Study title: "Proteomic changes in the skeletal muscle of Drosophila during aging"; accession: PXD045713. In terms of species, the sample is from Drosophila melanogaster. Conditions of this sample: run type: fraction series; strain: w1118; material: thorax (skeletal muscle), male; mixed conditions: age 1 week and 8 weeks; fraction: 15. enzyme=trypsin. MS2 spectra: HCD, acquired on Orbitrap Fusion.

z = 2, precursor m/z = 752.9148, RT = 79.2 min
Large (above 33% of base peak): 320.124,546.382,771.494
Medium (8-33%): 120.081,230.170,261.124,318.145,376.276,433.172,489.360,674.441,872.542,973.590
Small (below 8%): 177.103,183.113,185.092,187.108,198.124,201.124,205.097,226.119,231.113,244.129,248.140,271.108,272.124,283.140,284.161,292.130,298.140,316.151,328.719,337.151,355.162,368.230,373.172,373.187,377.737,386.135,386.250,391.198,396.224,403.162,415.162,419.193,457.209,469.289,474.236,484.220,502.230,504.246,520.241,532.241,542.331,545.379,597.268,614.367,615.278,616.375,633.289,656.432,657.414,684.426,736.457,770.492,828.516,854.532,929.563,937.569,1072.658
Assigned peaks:
y1 +K(tmt)	376.276
y2 +L	489.360
y3 +G	546.382
y4 +Q	674.441
y5 +P	771.494
y6 +T	872.542
y7 +T	973.590
y8 +V	1072.658
b2 +(ac)-AF	261.124
b3 +G	318.145
b4 +D	433.172
b5 +V	532.241
b6 +T	633.289
y4-H2O	656.432
y4-NH3	657.414
y6-H2O	854.532
b4-H2O	415.162
b6-H2O	615.278
a5	504.246
FG-CO internal	177.103
VT-H2O internal	183.113
PQ-CO internal	198.124
VT internal	201.124
FG internal	205.097
PQ internal	226.119
GDV internal	272.124
PQG internal	283.140
DVT-H2O internal	298.140
DVT internal	316.151
FGD internal	320.124
GDVT internal	373.172
PQGL internal	396.224
FGDV internal	419.193
immonium F	120.081
cleaved tag	230.170
Candidate: (ac)-AFGDVTTPQGLK(tmt), 0.99
Modifications: acetylation on the N-terminus and a TMT 6/10/11-plex tag on K12 | Elemental formula: C65[13C]4H110N15[15N]O21 | Error: +1.0 ppm | Share of listed intensity explained: 84% | Cleavages seen: 10 of 11 | From protein: Probable elongation factor 1-beta (eEF1beta, O96827) | Protein positions: 2-13 | Protein's organism: Drosophila melanogaster | Observed mass: 1503.815 Da | Order not fixed by the main ion series: A1-F2